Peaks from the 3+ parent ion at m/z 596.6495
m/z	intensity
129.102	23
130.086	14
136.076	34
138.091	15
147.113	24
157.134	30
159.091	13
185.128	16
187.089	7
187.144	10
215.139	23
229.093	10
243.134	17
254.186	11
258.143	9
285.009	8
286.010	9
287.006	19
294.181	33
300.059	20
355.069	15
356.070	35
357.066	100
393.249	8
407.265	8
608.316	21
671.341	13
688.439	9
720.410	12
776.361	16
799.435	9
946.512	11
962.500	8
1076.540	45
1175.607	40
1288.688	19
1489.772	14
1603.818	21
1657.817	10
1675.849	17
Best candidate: IANNSLVNYKYDVFK
P(correct): 99%
Mass error: +0.7 ppm | Intensity explained: 48% | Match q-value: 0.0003 | Source protein: Esterase (Fjoh_0827, A5FLR2) | Location: 220-234 | Species: Flavobacterium johnsoniae | Neutral mass: 1786.927 Da | Order not fixed by the main ion series: I1-A2, N4-S5, Y11-D12
Identified fragments: 147.113 (y1) | 294.181 (y2) | 393.249 (y3) | 671.341 (y5) | 799.435 (y6) | 962.500 (y7) | 1076.540 (y8) | 1175.607 (y9) | 1288.688 (y10) | 1489.772 (y12) | 1603.818 (y13) | 185.128 (b2) | 129.102 (y1-H2O) | 130.086 (y1-NH3) | 1657.817 (y14-NH3) | 157.134 (a2) | 229.093 (int(NN)) | 136.076 (immonium Y)

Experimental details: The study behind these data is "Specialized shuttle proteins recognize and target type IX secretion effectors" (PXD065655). The biological source of the sample is Flavobacterium johnsoniae. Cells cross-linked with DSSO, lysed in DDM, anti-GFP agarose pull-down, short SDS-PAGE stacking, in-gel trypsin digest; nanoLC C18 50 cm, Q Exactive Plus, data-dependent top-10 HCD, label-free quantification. The digesting enzyme was trypsin. The instrument was Q Exactive Plus. Where isotope peaks gave a fragment's charge, it was converted to its singly charged m/z.